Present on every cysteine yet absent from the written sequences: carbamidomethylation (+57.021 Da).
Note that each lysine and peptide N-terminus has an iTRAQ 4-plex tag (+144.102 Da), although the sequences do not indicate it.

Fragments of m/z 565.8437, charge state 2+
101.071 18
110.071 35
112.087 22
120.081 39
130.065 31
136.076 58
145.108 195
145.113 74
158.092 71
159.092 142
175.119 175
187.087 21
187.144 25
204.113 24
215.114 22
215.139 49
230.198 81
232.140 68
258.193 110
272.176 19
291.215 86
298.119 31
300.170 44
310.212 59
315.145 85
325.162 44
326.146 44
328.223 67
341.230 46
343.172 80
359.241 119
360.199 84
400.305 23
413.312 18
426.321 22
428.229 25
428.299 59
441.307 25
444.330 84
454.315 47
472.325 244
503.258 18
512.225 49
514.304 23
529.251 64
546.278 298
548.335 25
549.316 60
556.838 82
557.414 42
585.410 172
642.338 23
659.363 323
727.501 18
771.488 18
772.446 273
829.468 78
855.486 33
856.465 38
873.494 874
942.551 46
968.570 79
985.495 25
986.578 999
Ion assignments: 175.119: y1; 232.140: y2; 360.199: y3; 546.278: y4; 659.363: y5; 772.446: y6; 873.494: y7; 258.193: b1; 359.241: b2; 472.325: b3; 585.410: b4; 771.488: b5; 158.092: y1-NH3; 215.114: y2-NH3; 343.172: y3-NH3; 529.251: y4-NH3; 642.338: y5-NH3; 855.486: y7-H2O; 856.465: y7-NH3; 341.230: b2-H2O; 454.315: b3-H2O; 230.198: a1; 444.330: a3; 557.414: a4; 556.838: prec-H2O 2+; 187.144: internal TL-CO; 215.139: internal TL; 272.176: internal LW-CO; 300.170: internal LW; 310.212: internal TLL-H2O; 315.145: internal WQ; 328.223: internal TLL; 428.229: internal LWQ; 514.304: internal TLLW; 101.071: Q immonium; 112.087: R-NH3 immonium; 159.092: W immonium; 145.108: intact tag
Best match: LTLLWQGR - 99%
Modifications: only the fixed ones | Molecular formula: C50[13C]3H87N14[15N]O12 | Precursor error: -0.1 ppm | Intensity explained: 68% | Bond coverage: 7 of 7 | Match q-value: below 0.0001 | Protein match: Epididymal-specific lipocalin-8 (Lcn8, Q924P3) | Organism: Mus musculus | Neutral mass: 1129.673 Da | Stretches of unproven order: none

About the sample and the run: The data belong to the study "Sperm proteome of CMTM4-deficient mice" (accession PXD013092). Species: Mus musculus. The sample: material: sperm; itraq mix: Cmtm4 knockout and wild type. The enzyme used for digestion was trypsin. Spectra from Q Exactive.